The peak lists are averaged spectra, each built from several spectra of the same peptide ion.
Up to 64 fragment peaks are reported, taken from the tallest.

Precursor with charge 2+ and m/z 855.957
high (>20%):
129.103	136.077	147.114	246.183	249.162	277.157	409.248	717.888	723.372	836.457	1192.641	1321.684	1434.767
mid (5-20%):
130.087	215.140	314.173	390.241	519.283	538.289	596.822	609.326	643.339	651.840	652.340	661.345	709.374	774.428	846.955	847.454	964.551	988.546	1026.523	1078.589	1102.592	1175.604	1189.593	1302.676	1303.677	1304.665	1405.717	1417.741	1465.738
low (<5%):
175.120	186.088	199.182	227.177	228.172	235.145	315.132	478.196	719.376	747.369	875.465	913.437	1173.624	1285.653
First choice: YLIENNKINAEYVK - 99%
Mods: none
Formula: C78H123N19O24
Theoretical neutral mass: 1709.8988 Da
Share of listed intensity explained: 94%
Cleavages seen: 13 of 13
Residues the ladder does not order: none
Ions assigned: y1 +K = 147.114, y2 +V = 246.183, y3 +Y = 409.248, y4 +E = 538.289, y5 +A = 609.326, y6 +N = 723.372, y7 +I = 836.457, y8 +K = 964.551, y9 +N = 1078.589, y10 +N = 1192.641, y10++ = 596.822, y11 +E = 1321.684, y11++ = 661.345, y12 +I = 1434.767, y12++ = 717.888, y13++ +L = 774.428, b2 +YL = 277.157, b3 +I = 390.241, b4 +E = 519.283, b6 +NN = 747.369, b7 +K = 875.465, b8 +I = 988.546, b9 +N = 1102.592, b10 +A = 1173.624, b11 +E = 1302.676, b11++ = 651.840, b12 +Y = 1465.738, y1-H2O = 129.103, y1-NH3 = 130.087, y2-H2O = 228.172, y10-NH3 = 1175.604, y11-H2O = 1303.677, y11-NH3 = 1304.665, y11-H2O++ = 652.340, y12-NH3 = 1417.741, y12-NH3++ = 709.374, b11-NH3 = 1285.653, a2 = 249.162, a6 = 719.376, parent-H2O++ = 846.955, parent-NH3++ = 847.454, int NA = 186.088, int LI-CO = 199.182, int LI = 227.177, int NAE = 315.132, int NAEY = 478.196, Y immonium = 136.077

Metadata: In terms of species, the sample is from Escherichia coli. Ions fragmented via HCD.